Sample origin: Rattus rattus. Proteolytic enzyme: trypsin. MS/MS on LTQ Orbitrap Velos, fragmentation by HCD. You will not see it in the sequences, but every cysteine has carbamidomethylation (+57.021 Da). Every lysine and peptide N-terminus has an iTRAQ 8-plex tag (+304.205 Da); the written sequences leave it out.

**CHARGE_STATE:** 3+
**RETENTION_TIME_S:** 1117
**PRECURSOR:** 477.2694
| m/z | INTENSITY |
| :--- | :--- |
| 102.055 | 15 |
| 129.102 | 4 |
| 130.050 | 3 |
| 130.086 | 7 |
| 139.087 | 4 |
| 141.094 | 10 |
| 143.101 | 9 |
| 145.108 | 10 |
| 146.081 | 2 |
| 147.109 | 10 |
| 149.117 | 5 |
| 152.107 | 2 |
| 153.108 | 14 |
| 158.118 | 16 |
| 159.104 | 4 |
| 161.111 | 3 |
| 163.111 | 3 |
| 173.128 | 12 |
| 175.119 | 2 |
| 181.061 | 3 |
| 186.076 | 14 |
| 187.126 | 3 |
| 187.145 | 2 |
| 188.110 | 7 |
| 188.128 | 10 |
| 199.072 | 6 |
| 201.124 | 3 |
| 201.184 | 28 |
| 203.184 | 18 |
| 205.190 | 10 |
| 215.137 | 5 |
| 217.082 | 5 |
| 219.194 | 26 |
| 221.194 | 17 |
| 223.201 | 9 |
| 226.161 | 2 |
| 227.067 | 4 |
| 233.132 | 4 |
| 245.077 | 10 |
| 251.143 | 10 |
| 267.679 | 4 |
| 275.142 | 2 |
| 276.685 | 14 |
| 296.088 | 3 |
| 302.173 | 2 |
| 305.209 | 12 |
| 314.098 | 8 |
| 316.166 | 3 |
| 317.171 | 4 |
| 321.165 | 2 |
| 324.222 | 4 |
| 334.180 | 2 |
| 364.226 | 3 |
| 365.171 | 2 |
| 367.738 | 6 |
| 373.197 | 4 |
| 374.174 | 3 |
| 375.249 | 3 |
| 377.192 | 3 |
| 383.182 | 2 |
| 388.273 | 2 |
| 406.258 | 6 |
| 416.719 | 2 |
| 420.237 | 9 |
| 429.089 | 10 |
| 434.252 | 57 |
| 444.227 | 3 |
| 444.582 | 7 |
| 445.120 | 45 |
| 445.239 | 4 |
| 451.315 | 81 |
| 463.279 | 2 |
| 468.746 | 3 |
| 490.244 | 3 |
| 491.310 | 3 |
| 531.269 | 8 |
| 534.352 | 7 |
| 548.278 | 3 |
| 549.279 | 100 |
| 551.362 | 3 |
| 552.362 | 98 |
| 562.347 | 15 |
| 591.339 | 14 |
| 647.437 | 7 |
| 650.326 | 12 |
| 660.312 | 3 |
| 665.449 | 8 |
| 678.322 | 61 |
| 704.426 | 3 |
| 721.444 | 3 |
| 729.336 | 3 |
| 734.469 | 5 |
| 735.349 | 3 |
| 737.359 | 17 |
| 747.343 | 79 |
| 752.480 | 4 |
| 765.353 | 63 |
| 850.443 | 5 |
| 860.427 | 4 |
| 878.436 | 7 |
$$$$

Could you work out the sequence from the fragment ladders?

The precursor at m/z 477.2694, charge 3+, has a neutral mass of 1428.786 Da.

y ladder from the C-terminus, baseline water + proton = 19.018:
y1 451.315: +432.297 = K(+304.21)
y2 552.362: +101.047 = T
y3 665.449: +113.087 = L/I
y4 752.480: +87.031 = S
From the final y ion to the whole peptide (MH+): 677.31 = a gap, left open

b ions: N-terminus first, starting mass one proton (1.007):
b1 434.252: +433.245 = E with the terminal +304.21
b2 549.279: +115.027 = D
b3 678.322: +129.043 = E
b4 765.353: +87.031 = S
b5 878.436: +113.083 = L/I
Interval from the last b ion to the full peptide (MH+ less H2O): 533.35 = a gap that could be K(+304.21) + T

Answer: the peptide is EDESLTK, with calculated mass 1428.792 Da. These steps cannot tell L from I.

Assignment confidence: almost certain
Matched peaks:
E immonium	102.055
int SL-CO	173.128
int LT-CO	187.145
int ES-H2O	199.072
int SL	201.124
int LT	215.137
int ES	217.082
y1++	226.161
int DE-H2O	227.067
int DE	245.077
y2-H2O++	267.679
y2++	276.685
int SLT	302.173
intact tag	305.209
y3-H2O++	324.222
y4-H2O++	367.738
a1+	406.258
b1+	434.252
y1+	451.315
b2-H2O+	531.269
y2-H2O+	534.352
b2+	549.279
y2+	552.362
y3-H2O+	647.437
a3+	650.326
b3-H2O+	660.312
y3+	665.449
b3+	678.322
y4-H2O+	734.469
a4+	737.359
b4-H2O+	747.343
y4+	752.480
b4+	765.353
a5+	850.443
b5-H2O+	860.427
b5+	878.436